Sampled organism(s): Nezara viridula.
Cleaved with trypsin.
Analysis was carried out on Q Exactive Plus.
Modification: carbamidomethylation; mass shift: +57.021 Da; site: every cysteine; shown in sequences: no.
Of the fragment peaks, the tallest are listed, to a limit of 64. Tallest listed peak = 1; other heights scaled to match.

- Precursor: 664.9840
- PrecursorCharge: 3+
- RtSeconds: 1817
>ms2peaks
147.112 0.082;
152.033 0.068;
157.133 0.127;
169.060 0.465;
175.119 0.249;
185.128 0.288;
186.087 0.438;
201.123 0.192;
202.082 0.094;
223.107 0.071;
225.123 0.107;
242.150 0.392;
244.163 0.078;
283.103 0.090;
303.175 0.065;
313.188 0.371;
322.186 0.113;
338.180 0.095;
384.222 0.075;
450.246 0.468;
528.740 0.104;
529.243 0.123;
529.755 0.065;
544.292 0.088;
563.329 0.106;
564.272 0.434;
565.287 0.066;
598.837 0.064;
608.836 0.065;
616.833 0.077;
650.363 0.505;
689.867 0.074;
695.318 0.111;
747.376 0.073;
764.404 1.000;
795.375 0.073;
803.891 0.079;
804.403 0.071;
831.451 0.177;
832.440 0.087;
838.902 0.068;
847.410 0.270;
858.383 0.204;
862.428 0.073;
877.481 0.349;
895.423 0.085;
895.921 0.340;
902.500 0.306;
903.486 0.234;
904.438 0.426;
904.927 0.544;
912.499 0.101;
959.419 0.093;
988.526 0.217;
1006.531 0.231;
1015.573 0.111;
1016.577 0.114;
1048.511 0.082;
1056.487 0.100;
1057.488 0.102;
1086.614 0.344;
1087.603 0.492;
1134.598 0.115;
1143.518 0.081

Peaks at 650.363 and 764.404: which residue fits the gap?
Delta = 114.041; match: asparagine (N) (residue mass 114.043).

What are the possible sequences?
GQNSNDDKQELNSLFQR
Conf.: very high

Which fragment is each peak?
- 175.119: y1
- 303.175: y2
- 450.246: y3
- 563.329: y4
- 650.363: y5
- 764.404: y6
- 877.481: y7
- 1006.531: y8
- 1134.598: y9
- 803.891: y13++
- 847.410: y14++
- 904.438: y15++
- 186.087: b2
- 747.376: y6-NH3
- 988.526: y8-H2O
- 795.375: y13-NH3++
- 838.902: y14-NH3++
- 895.423: y15-H2O++
- 895.921: y15-NH3++
- 169.060: b2-NH3
- 283.103: b3-NH3
- 201.123: int. SL
- 202.082: int. NS
Probable second peptide in the scan: IQALAIENSQLK, 2+, precursor 664.38. Ions: y1 147.112, b2 242.150, b3 313.188, y7 831.451, y9 1015.573, y10 1086.614